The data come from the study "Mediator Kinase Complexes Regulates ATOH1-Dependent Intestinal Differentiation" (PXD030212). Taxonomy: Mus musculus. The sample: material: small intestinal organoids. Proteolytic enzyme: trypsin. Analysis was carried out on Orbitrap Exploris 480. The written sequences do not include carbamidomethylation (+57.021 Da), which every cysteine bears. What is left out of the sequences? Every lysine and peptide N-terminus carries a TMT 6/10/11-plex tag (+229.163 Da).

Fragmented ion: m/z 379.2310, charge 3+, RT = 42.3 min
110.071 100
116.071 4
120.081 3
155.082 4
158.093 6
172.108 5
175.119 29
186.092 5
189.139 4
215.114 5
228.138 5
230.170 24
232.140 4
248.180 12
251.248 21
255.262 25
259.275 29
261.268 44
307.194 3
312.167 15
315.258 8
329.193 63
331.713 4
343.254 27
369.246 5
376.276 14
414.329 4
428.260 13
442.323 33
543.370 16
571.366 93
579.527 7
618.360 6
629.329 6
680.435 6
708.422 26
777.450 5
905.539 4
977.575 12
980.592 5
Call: LVEHVPGR, probability 99%
Formula: C48[13C]4H87N14[15N]O13
Backbone bonds with an ion: 7 of 7
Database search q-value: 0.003
Protein: Laminin subunit alpha-1 (Lama1, P19137)
Location: 59-66
Taxon: Mus musculus
Order not shown by the fragments: none
Peak labels: 110.071 [imm(H)], 155.082 [int PG], 158.093 [y1-NH3], 175.119 [y1], 215.114 [y2-NH3], 230.170 [tag ion], 232.140 [y2], 312.167 [y3-NH3], 315.258 [a1], 329.193 [y3], 343.254 [b1], 414.329 [a2], 428.260 [y4], 442.323 [b2], 543.370 [a3], 571.366 [b3], 708.422 [b4]